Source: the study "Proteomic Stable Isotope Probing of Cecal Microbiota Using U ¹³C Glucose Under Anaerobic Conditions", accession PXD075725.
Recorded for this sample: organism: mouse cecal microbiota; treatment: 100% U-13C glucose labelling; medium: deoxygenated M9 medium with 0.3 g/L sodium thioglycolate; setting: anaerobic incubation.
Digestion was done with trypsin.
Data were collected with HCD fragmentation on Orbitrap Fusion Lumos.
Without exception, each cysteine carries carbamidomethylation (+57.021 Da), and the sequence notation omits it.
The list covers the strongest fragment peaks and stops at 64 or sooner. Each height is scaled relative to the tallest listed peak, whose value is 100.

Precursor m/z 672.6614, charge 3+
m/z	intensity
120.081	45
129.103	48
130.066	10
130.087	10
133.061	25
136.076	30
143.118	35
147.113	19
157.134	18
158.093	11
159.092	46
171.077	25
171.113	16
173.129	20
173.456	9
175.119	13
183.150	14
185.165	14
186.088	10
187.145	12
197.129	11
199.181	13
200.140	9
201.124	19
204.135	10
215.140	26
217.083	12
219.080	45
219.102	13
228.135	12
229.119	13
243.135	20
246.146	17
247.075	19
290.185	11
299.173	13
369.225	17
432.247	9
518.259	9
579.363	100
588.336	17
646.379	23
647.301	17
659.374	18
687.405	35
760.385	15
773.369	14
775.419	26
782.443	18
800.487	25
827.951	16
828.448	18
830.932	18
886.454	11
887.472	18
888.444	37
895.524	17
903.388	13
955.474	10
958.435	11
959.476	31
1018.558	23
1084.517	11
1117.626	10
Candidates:
1) NALDACLEAVAGALEQNEK (prob. 0.99)
Modifications: only the fixed ones
Chemical formula: C83H138N24O32S
Calculated monoisotopic mass: 2014.9630 Da
Precursor error: -0.3 ppm
Bond coverage: 9 of 18
Precursor neutral mass: 2014.962 Da
Peak assignments: y(1)-H2O 129.103, y(8) 888.444, y(9) 959.476, y(1) 147.113, y(5) 647.301, y(6) 760.385, b(3) 299.173, b(9) 958.435, a(2) 158.093, b(2) 186.088, y(1)-NH3 130.087, y(4) 518.259